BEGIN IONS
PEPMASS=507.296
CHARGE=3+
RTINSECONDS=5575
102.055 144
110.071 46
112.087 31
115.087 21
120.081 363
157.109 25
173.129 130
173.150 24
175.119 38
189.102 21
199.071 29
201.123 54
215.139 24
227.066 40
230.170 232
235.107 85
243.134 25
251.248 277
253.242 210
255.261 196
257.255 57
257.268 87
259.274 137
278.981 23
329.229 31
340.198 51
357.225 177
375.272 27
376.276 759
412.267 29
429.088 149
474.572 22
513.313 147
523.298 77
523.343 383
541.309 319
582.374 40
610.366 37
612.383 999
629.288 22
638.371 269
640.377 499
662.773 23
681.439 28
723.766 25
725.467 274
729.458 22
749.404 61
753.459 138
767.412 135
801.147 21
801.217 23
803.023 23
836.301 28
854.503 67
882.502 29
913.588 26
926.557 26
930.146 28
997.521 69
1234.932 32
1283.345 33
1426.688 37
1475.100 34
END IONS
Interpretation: TVRPSVLEDFK[TMT6plex], probability 0.99
Modified residues: a TMT 6/10/11-plex tag on K11; Matched intensity: 73%; Cleavages seen: 8 of 10; Protein: Protein AMBP (A0A3Q2E1V6)
Marked peaks: 612.383 a6, 376.276 y1, 640.377 b6, 523.343 y2, 120.081 F immonium, 541.309 b5, 725.467 a7, 638.371 y3, 230.170 whole tag, 357.225 b3, 513.313 a5, 102.055 E immonium, 753.459 b7, 767.412 y4, 173.129 a2, 523.298 b5-H2O, 997.521 b9, 854.503 a8, 749.404 y4-H2O, 201.123 b2, 340.198 b3-NH3, 112.087 R-NH3 immonium, 329.229 a3, 882.502 b8, 243.134 int. LE, 215.139 int. LE-CO

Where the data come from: Sample origin: Cyprinodon variegatus. Conditions of this sample: run type: fraction series; material: liver; sex: male; TMT mix: 5 ethinyl estradiol 100 ng/L pools and 5 solvent control (DMSO) pools; time: 7 days exposure. Proteins were cut into peptides with trypsin. For these measurements the instrument was LTQ Orbitrap Elite.